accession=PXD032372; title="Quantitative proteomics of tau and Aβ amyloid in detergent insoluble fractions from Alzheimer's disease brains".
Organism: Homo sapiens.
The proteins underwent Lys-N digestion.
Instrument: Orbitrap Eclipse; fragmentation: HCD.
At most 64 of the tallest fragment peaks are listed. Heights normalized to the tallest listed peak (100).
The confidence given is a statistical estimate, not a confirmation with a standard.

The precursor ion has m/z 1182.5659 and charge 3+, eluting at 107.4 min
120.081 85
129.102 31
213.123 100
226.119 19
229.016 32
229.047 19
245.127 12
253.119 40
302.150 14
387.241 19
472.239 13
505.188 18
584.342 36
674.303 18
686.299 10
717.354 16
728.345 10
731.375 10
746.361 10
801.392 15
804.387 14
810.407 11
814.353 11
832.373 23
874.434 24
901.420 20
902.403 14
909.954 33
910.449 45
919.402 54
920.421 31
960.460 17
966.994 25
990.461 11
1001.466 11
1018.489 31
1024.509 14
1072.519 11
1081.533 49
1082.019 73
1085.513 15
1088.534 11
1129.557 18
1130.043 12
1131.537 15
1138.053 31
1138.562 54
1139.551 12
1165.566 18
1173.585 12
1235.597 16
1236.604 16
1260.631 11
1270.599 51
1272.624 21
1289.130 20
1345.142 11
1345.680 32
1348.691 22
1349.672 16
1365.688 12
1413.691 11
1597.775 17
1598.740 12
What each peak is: 253.119 = y2 +FS | 1270.599 = y12 | 472.239 = b4 | 674.303 = b6 +SD | 832.373 = b8 +SA | 960.460 = b9 +K | 1088.534 = b10 +Q | 1235.597 = b11 +F | 1348.691 = b12 +L | 810.407 = b15^2 +Q[Deamidated]AA | 910.449 = b17^2 +EA | 966.994 = b18^2 +I | 1024.509 = b19^2 +D | 1082.019 = b20^2 +D | 1138.562 = b21^2 +I | 1260.631 = b23^2 +PF | 1289.130 = b24^2 +G | 1345.680 = b25^2 +I | 1597.775 = b30^2 | 1365.688 = y13-18 | 226.119 = b2-18 | 814.353 = b8-18 | 801.392 = b15-18^2 | 1129.557 = b21-18^2 | 1130.043 = b21-17^2 | 804.387 = a8 | 120.081 = imm. F | 1236.604 = b11 13C
Sequences that fit: {"KDVESDSAKQFLQ[Deamidated]AAEAIDDIPFGITSNSDVFS": "80%", "KDVESDSAKQ[Deamidated]FLQAAEAIDDIPFGITSNSDVFS": "5%"}
These differ only in where the modification sits.
Taxon: Homo sapiens